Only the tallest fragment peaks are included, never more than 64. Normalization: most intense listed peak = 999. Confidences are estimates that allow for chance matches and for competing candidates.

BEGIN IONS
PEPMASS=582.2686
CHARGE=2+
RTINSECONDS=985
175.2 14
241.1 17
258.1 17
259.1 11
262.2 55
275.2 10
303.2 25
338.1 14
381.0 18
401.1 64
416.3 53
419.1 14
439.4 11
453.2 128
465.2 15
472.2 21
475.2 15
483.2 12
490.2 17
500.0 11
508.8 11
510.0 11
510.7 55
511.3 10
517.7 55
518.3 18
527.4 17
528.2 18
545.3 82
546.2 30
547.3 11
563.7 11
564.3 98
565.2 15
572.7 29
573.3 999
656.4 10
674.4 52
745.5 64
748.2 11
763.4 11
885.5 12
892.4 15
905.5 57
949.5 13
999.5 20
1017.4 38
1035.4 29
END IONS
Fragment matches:
m/z 573.3: parent-H2O++
m/z 453.2: y7++
m/z 545.3: y4
m/z 745.5: y6
m/z 401.1: b3-H2O
m/z 905.5: y7
m/z 517.7: y8++
m/z 416.3: y3
m/z 674.4: y5
m/z 1017.4: b8
m/z 546.2: y4 isotope
m/z 303.2: y2
m/z 472.2: b4-H2O
m/z 999.5: b8-H2O
Sequence: EEC[Carbamidomethyl]AEELRK [very high]
Modifications: carbamidomethylation on C3 | Monoisotopic mass: 1162.5288 Da | Precursor mass error: -5.3 ppm | Matched intensity: 72% | Backbone bonds with an ion: 8 of 8 | From protein: 60S ribosomal protein L36 (AB1Y20_011122, A0AB34ILQ6) | Species: Prymnesium parvum | Measured neutral mass: 1162.523 Da

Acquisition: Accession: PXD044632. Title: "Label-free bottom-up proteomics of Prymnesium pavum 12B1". Source organism: Prymnesium parvum. The sample: strain: 12B1; material: lyophilized cell pellet; extract: tryptic peptides (urea/SDS lysate). The peptides come from proteins digested with trypsin. The peptide ions were fragmented by CID; the mass spectrometer was Orbitrap Fusion. Expect fragment mass errors of up to 0.5 m/z.